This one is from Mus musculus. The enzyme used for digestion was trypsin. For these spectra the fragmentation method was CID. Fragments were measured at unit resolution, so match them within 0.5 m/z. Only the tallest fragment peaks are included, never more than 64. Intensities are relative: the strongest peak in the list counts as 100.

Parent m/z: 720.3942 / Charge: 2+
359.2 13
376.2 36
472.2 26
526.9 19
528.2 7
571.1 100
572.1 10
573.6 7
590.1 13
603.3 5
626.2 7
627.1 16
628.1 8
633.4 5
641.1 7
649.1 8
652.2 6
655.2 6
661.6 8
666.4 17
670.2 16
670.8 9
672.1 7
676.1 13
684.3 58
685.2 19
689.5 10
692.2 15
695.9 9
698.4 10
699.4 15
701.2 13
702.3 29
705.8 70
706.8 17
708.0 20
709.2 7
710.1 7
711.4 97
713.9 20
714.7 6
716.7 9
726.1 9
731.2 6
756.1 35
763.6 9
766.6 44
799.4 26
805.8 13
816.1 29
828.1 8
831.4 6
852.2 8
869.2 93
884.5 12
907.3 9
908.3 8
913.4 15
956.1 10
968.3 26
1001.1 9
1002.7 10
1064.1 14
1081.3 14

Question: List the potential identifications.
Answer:
- [TMT6plex]-ELVLDNC[Trioxidation]K[TMT6plex] (prob. 90%)

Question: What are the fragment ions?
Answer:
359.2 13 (b1)
376.2 36 (y1)
472.2 26 (b2)
526.9 19 (unknown)
528.2 7 (unknown)
571.1 100 (b3)
572.1 10 (b3 iso1)
573.6 7 (unknown)
590.1 13 (unknown)
603.3 5 (unknown)
626.2 7 (unknown)
627.1 16 (unknown)
628.1 8 (unknown)
633.4 5 (unknown)
641.1 7 (y3)
649.1 8 (unknown)
652.2 6 (unknown)
655.2 6 (unknown)
661.6 8 (unknown)
666.4 17 (unknown)
670.2 16 (unknown)
670.8 9 (unknown)
672.1 7 (unknown)
676.1 13 (unknown)
684.3 58 (b4)
685.2 19 (b4 iso1)
689.5 10 (unknown)
692.2 15 (unknown)
695.9 9 (unknown)
698.4 10 (unknown)
699.4 15 (unknown)
701.2 13 (unknown)
702.3 29 (unknown)
705.8 70 (unknown)
706.8 17 (unknown)
708.0 20 (unknown)
709.2 7 (unknown)
710.1 7 (unknown)
711.4 97 (precursor-18^2+)
713.9 20 (unknown)
714.7 6 (unknown)
716.7 9 (unknown)
726.1 9 (unknown)
731.2 6 (unknown)
756.1 35 (y4)
763.6 9 (unknown)
766.6 44 (unknown)
799.4 26 (b5)
805.8 13 (unknown)
816.1 29 (unknown)
828.1 8 (unknown)
831.4 6 (unknown)
852.2 8 (y5-17)
869.2 93 (y5)
884.5 12 (unknown)
907.3 9 (unknown)
908.3 8 (unknown)
913.4 15 (b6)
956.1 10 (unknown)
968.3 26 (y6)
1001.1 9 (unknown)
1002.7 10 (unknown)
1064.1 14 (unknown)
1081.3 14 (y7)

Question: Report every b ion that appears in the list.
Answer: b1, b2, b3, b4, b5 and b6.